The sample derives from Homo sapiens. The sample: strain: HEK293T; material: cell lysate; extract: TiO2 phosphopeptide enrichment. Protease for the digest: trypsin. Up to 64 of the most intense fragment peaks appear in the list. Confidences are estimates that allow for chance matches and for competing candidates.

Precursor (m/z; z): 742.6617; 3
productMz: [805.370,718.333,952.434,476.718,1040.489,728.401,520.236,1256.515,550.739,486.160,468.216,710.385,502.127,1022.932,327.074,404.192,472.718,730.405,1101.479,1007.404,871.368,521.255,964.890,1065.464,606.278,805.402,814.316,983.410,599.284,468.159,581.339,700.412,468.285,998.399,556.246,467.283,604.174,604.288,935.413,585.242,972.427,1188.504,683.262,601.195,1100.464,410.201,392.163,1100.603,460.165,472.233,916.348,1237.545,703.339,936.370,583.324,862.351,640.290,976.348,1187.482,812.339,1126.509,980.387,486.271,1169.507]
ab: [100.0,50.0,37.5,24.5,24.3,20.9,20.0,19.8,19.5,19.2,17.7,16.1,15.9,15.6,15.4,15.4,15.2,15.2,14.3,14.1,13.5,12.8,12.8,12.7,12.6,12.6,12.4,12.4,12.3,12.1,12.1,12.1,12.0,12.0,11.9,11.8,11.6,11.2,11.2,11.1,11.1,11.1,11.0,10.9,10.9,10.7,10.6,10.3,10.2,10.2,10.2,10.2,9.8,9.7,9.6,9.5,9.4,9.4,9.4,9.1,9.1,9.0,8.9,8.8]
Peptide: IVSWLEY[+79.9663]ESSFSNEEAQK
Match probability: 98%
Elemental formula: C96H141N22O37P
Calculated monoisotopic mass: 2224.9566 Da
Share of listed intensity explained: 49%
Bonds covered: 10 of 17
Protein: Peptidyl-prolyl cis-trans isomerase FKBP4 (FKBP4, Q02790)
Position in protein: 296-313
Peak annotations: internal SNEE = 460.165 | y8-NH3²⁺ = 468.216 | y8²⁺ = 476.718 | internal LEY[+79.9663] = 486.160 | b4 = 486.271 | y9²⁺ = 520.236 | b5-H2O = 581.339 | y5 = 604.288 | b6-H2O = 710.385 | y6 = 718.333 | b6 = 728.401 | y7 = 805.370 | y13²⁺ = 814.316 | y14-NH3²⁺ = 862.351 | y8-NH3 = 935.413 | y8 = 952.434 | y16-H2O²⁺ = 998.399 | y16²⁺ = 1007.404 | b8 = 1100.464 | y10 = 1126.509 | b9-H2O = 1169.507 | b9 = 1187.482 | y11-H2O = 1237.545 | b10-H2O = 1256.515